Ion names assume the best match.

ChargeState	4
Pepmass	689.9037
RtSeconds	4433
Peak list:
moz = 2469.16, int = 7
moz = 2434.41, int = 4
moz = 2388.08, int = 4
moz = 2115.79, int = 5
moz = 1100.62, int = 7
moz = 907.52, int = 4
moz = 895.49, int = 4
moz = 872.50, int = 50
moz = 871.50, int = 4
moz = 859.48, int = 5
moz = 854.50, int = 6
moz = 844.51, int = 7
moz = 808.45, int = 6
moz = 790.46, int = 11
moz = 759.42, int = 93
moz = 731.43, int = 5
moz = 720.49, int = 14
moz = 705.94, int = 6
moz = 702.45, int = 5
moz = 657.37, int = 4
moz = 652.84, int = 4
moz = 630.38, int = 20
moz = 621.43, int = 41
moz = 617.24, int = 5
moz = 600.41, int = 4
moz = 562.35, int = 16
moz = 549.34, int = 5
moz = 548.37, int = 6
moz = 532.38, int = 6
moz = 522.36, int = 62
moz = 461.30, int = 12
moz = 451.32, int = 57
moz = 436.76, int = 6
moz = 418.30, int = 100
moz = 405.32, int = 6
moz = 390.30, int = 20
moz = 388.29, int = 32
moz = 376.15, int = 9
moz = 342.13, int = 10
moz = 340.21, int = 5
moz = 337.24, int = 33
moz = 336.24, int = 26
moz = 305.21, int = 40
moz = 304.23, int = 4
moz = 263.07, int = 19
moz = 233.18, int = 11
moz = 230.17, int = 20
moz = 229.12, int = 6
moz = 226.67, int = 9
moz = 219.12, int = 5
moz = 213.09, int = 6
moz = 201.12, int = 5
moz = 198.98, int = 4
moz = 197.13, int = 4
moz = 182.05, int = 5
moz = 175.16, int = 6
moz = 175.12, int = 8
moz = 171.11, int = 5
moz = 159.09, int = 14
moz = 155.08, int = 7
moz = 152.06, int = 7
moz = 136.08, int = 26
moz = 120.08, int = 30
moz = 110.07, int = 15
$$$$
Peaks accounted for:
y(1) +K[TMTpro]	451.32
y(2) +A	522.36
y(3) +V	621.43
y(4) +V	720.49
y(7)++ +K[TMTpro]EE	705.94
b(1) +[TMTpro]-I	418.30
b(3) +PD	630.38
b(4) +E	759.42
b(5) +I	872.50
b(7) +ID	1100.62
b(5)-H2O	854.50
a(1)	390.30
a(4)	731.43
a(5)	844.51
internal VA	171.11
internal ID-CO	201.12
internal PD	213.09
internal ID	229.12
internal DM[Oxidation]	263.07
internal PDE	342.13
internal IDM[Oxidation]	376.15
internal VK[TMTpro]	532.38
internal K[TMTpro]E	562.35
internal VK[TMTpro]EE	790.46
internal M[Oxidation]VK[TMTpro]E	808.45
cleaved tag	305.21
Peptide: [TMTpro]-IPDEIIDM[Oxidation]VK[TMTpro]EEVVAK[TMTpro]
Conf.: 99%
Also possible: n/a
Modified residues: a TMTpro tag on the N-terminus, oxidation on M8, a TMTpro tag on K10 and a TMTpro tag on K16 | Molecular formula: C105[13C]21H213N21[15N]6O37S | Theoretical neutral mass: 2755.5863 Da | Error: -0.2 ppm | Explained intensity: 63% | Cleavages seen: 10 of 15 | From protein: U6 snRNA-associated Sm-like protein LSm4 (LSM4, Q9Y4Z0) | Location: 71-86 | Protein's organism: Homo sapiens | Observed mass: 2755.586 Da | Order not shown by the fragments: P2-D3, I6-D7, M8-V9, K10-E12

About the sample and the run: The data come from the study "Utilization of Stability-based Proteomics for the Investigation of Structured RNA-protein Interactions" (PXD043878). Species: Homo sapiens. Sample conditions: strain: LNCaP; material: nuclear lysate. Digestion of the proteins employed trypsin. The instrument was Orbitrap Exploris 480, and the fragmentation method was HCD.